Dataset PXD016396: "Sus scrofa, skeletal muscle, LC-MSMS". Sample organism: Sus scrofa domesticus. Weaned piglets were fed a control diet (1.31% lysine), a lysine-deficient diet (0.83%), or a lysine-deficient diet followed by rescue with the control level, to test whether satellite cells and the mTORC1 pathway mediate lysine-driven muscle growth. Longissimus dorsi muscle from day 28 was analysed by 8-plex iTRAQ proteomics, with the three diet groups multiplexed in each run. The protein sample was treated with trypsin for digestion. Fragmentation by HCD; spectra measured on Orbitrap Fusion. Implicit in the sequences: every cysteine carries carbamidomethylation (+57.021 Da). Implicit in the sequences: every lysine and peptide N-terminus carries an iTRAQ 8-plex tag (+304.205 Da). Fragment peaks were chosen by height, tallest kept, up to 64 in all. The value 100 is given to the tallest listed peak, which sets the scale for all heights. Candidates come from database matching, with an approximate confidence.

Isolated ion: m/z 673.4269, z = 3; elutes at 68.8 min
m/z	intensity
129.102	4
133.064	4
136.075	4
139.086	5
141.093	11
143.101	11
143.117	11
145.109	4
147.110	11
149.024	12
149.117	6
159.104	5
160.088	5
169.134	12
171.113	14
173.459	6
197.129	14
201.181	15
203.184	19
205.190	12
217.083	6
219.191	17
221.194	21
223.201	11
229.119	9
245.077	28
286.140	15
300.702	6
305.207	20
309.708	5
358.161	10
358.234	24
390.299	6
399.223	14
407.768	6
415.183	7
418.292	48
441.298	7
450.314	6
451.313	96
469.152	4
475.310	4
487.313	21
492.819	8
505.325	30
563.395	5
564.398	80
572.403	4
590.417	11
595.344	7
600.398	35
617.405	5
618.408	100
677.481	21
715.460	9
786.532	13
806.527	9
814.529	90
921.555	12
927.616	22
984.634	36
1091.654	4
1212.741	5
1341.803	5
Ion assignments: y1 (451.31) | y2 (564.40) | y3 (677.48) | y4 (806.53) | y5 (921.56) | y7 (1091.65) | b1 (418.29) | b2 (505.33) | b3 (618.41) | b4 (715.46) | b5 (814.53) | b6 (927.62) | b7 (984.63) | b9 (1212.74) | b2-18 (487.31) | b3-18 (600.40) | a1 (390.30) | a3 (590.42) | a5 (786.53) | internal IG-28 (143.12) | internal PV-28 (169.13) | internal IG (171.11) | internal PV (197.13) | internal LD (229.12) | internal DE (245.08) | internal GLD (286.14) | internal LDE (358.16) | internal IGLD (399.22) | internal PVIGLD (595.34)
Shortlist:
1. ISLPVIGLDEILK | very high, 99%
Modified residues: only the fixed ones; Calculated mass: 2017.2648 Da; Precursor mass error: -3.0 ppm; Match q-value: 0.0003; Neutral mass: 2017.259 Da; Order not fixed by the main ion series: none